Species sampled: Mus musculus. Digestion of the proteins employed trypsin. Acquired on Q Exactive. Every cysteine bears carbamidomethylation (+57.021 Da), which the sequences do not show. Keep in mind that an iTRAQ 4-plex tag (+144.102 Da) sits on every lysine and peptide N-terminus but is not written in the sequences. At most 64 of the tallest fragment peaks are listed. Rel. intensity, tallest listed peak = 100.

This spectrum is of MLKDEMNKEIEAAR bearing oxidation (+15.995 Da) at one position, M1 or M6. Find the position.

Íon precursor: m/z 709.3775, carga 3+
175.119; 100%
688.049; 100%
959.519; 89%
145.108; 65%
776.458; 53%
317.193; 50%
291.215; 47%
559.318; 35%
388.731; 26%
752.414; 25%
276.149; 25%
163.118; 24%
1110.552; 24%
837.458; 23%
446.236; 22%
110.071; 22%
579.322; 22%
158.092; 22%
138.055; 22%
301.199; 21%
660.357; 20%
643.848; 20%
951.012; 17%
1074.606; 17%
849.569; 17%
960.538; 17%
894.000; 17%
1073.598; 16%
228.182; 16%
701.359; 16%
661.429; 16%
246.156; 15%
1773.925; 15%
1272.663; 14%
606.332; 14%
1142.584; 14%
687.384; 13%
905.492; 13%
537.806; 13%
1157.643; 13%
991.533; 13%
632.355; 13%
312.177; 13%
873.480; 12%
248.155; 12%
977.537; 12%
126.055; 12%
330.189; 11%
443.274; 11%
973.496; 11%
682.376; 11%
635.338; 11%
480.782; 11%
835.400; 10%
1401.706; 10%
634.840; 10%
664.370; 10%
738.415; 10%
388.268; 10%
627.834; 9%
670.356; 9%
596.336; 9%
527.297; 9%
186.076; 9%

Site = M6; peptide = MLKDEM(ox)NKEIEAAR. b1 at 276.149, b4++ at 388.731 and b4 at 776.458 can be matched with the modification on M6, but not with it on M1.

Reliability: 0.99
Annotation: 175.119 y1 | 246.156 y2 | 317.193 y3 | 446.236 y4 | 559.318 y5 | 480.782 y7++ | 1074.606 y8 | 537.806 y8++ | 276.149 b1 | 661.429 b3 | 776.458 b4 | 388.731 b4++ | 905.492 b5 | 158.092 y1-NH3 | 670.356 y6-H2O | 1157.643 y9-CH4SO | 1401.706 y11-CH4SO | 248.155 a1 | 688.049 precursor-CH4SO+++ | 145.108 cleaved tag